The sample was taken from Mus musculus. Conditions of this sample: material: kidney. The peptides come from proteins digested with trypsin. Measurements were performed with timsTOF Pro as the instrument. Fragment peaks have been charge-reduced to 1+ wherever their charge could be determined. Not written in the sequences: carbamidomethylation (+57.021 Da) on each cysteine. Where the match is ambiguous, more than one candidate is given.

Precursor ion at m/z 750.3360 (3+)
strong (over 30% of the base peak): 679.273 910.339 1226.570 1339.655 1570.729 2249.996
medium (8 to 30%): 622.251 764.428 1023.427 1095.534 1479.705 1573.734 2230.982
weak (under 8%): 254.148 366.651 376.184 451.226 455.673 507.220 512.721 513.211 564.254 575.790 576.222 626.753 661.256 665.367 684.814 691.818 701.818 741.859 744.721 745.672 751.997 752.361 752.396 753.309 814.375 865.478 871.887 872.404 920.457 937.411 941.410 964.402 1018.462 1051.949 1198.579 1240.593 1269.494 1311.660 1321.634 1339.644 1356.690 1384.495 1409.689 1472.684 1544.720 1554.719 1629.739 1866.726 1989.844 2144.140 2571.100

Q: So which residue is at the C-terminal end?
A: K = lysine.

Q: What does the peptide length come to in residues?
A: A total of 20 residues.

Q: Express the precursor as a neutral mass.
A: Subtract 1.00728 from the m/z and multiply the result by 3: 2247.986 Da.

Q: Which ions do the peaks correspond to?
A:
- y4, 376.184
- y5, 507.220
- y6, 622.251
- y7, 679.273
- y9, 910.339
- y9 2+, 455.673
- y10, 1023.427
- y12, 1269.494
- y17 2+, 964.402
- b4, 451.226
- b5, 665.367
- b6, 764.428
- b7, 865.478
- b9, 1095.534
- b10, 1226.570
- b11, 1339.655
- b13, 1570.729
- b14 2+, 814.375
- b15 2+, 871.887
- b16 2+, 937.411
- b19 2+, 1051.949
- y7-H2O, 661.256
- y8-H2O 2+, 366.651
- b11-H2O, 1321.634
- a10, 1198.579
- a11, 1311.660

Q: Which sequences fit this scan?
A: AHIEK[+86.0368]VTDDMLCAGDMDGGK
How sure: 90%

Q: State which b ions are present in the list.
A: b4, b5, b6, b7, b9, b10, b11, b13, b14, b15, b16 and b19.